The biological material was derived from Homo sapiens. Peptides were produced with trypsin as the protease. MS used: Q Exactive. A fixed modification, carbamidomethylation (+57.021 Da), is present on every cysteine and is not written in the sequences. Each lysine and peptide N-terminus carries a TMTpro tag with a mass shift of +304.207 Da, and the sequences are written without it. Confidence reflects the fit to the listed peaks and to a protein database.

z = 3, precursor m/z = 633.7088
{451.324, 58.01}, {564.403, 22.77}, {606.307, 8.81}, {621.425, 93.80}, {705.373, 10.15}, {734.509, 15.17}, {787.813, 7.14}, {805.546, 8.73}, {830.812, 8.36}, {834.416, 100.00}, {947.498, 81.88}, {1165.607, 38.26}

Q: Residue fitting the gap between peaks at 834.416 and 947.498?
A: A residue mass of 113.084, that of leucine or isoleucine (L/I), matches the observed gap of 113.082.

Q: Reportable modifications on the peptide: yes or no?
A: No, there is none to report.

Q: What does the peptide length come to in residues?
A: Its length is 12 residues.

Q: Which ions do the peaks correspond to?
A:
451.32 y1+ +K
564.40 y2+ +I
621.43 y3+ +G
734.51 y4+ +I
805.55 y5+ +A
606.31 b3+ +DEG
705.37 b4+ +V
834.42 b5+ +E
947.50 b6+ +L
1165.61 b8+ +FA

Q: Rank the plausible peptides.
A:
#1 DEGVELFAIGIK - 99%